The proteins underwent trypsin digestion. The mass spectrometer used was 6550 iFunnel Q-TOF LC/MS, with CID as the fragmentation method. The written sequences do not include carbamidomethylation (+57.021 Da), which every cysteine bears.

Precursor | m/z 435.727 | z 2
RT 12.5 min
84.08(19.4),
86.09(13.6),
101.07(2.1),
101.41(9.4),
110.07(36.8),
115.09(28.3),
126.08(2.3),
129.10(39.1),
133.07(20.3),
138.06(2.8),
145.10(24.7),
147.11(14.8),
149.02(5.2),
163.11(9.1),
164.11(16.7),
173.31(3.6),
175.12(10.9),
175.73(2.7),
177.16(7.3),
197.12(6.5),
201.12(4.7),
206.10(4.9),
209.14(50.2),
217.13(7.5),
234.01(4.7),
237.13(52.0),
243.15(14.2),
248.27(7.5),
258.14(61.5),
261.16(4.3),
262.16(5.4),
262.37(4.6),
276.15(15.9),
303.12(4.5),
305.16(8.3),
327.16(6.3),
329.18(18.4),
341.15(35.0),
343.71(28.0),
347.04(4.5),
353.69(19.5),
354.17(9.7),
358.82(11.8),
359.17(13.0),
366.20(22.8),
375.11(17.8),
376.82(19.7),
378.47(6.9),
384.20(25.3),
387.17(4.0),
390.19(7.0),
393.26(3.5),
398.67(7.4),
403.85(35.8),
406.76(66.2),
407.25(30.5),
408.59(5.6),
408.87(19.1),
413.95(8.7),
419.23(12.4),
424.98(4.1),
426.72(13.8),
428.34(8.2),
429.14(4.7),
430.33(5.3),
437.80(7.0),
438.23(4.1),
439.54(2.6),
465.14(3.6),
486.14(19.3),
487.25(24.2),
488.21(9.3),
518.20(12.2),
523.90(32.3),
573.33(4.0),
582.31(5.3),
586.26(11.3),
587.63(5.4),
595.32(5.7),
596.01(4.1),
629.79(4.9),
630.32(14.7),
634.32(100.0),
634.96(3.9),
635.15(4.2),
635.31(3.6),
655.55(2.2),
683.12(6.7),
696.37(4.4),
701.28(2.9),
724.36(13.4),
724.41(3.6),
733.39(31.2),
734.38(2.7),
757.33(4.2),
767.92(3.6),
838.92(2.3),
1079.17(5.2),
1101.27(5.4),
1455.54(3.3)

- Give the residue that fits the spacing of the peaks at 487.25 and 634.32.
  Gap: 147.07 | Match: phenylalanine (F) | Residue mass: 147.07

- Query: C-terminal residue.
  Lysine (K).

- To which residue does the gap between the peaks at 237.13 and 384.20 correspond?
  Difference 147.07, in line with phenylalanine (F) (residue mass 147.07).

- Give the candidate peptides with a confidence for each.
  HVFPNEK [0.99]

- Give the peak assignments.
  634.32 y5+, 258.14 y2-H2O+, 237.13 b2+, 209.14 a2+, 129.10 y1-H2O+, 110.07 imm(H), 733.39 y6+, 384.20 b3+, 487.25 y4+, 366.20 b3-H2O+, 84.08 imm(K-NH3), 276.15 y2+, 147.11 y1+, 426.72 prec-H2O++, 354.17 b6-NH3++, 390.19 y3+

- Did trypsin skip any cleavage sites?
  Zero.

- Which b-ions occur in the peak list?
  b2 and b3.

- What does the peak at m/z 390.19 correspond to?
  m/z 390.19 is y3+: the last 3 residues (NEK), charge 1+.